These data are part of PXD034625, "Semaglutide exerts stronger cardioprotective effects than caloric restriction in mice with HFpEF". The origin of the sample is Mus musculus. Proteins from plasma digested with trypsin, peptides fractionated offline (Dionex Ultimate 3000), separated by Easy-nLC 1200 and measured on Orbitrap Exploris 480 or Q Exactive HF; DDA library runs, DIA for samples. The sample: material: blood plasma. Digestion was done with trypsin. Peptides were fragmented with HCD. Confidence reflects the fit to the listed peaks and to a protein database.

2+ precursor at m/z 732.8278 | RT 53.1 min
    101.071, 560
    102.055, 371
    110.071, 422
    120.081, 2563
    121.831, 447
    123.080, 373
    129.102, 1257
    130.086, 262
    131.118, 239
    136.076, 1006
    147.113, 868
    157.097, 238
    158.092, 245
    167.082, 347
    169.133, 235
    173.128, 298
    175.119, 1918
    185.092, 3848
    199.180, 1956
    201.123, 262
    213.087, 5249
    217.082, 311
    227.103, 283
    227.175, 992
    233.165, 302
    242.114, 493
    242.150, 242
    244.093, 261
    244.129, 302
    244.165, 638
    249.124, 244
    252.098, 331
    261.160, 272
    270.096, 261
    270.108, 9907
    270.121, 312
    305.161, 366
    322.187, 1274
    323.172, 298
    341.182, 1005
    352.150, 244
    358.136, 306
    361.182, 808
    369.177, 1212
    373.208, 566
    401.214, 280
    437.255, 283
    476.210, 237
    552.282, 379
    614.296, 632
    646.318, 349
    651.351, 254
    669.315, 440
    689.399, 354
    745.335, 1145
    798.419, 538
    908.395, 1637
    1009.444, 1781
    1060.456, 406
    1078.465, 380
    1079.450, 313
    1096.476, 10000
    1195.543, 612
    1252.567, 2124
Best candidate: (+26)-DAGVSTYMYEFR
Certainty: more likely than not, 80%
Fragment matches:
102.055: imm. E
120.081: imm. F
129.102: internal-GV-CO
136.076: imm. Y
157.097: internal-GV
158.092: y1-NH3
175.119: y1
185.092: a2
213.087: b2
242.114: a3
244.129: internal-GVS
252.098: b3-H2O
270.108: b3
305.161: y2-NH3
322.187: y2
341.182: a4
352.150: internal-STY
369.177: b4
614.296: y4
745.335: y5
908.395: y6
1009.444: y7
1078.465: y8-H2O
1079.450: y8-NH3
1096.476: y8
1195.543: y9
1252.567: y10